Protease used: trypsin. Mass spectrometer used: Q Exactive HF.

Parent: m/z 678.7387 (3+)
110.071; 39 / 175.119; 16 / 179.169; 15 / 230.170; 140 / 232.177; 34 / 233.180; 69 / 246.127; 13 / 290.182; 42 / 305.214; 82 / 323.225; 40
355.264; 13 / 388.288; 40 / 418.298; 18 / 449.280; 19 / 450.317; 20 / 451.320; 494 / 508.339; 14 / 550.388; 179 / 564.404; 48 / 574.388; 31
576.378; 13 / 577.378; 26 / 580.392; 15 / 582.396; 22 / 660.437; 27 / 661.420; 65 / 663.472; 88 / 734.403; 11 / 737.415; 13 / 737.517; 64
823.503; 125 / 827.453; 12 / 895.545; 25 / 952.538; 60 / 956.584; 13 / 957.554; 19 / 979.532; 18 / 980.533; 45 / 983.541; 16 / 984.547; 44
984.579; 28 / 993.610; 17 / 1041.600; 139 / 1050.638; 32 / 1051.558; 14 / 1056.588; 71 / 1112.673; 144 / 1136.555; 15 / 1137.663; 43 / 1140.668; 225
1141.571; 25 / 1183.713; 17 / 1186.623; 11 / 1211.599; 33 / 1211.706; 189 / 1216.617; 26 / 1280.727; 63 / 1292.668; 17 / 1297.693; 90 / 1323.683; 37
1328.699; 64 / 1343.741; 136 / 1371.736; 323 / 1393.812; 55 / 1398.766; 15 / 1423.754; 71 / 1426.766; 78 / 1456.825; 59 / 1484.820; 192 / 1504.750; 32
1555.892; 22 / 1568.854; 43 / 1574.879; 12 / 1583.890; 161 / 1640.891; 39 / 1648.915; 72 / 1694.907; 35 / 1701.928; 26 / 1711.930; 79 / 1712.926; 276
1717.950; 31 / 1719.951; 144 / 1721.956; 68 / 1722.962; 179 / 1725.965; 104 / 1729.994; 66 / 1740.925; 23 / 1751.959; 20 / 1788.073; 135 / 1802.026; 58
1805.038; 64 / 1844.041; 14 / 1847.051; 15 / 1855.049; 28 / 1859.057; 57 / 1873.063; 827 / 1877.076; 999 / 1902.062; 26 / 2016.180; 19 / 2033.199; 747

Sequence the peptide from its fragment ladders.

Neutral precursor mass: 2033.194 Da, from m/z 678.7387 at charge 3+.

Beginning at water plus a proton (19.018), read the y ions from the C-terminus:
y1 451.320: +432.302 = K(+304.21)
y2 550.388: +99.068 = V
y3 663.472: +113.084 = L/I
y4 823.503: +160.031 = C(+57.02)
y6 993.610: +170.107 = a gap that could be A + V, or G + L/I
y7 1050.638: +57.028 = G
y8 1137.663: +87.025 = S
y9 1297.693: +160.030 = C(+57.02)
Difference between MH+ and the last y ion: 736.51 = K(+304.21) with the terminal +304.21

b ladder, read from the N-terminal end, beginning with a proton (1.007):
b1 737.517: +736.510 = K(+304.21) with the terminal +304.21
b3 984.579: +247.062 = a gap that could be C(+57.02) + S
b4 1041.600: +57.021 = G
b5 1140.668: +99.068 = V
b6 1211.706: +71.038 = A
b7 1371.736: +160.030 = C(+57.02)
b8 1484.820: +113.084 = L/I
b9 1583.890: +99.070 = V
How far from the last b ion to MH+ minus water? 432.30 = K(+304.21)

Match: (+304.21)-K(+304.21)C(+57.02)SGVAC(+57.02)LVK(+304.21), calculated mass 2033.195 Da. These steps cannot tell L from I.

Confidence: very high
Fragment ions:
305.214	intact tag
449.280	b2²⁺
451.320	y1
550.388	y2
663.472	y3
734.403	b8-NH3²⁺
737.517	b1
823.503	y4
956.584	a3
984.579	b3
993.610	y6
1041.600	b4
1050.638	y7
1112.673	a5
1137.663	y8
1140.668	b5
1183.713	a6
1211.706	b6
1297.693	y9
1343.741	a7
1371.736	b7
1456.825	a8
1484.820	b8
1555.892	a9
1583.890	b9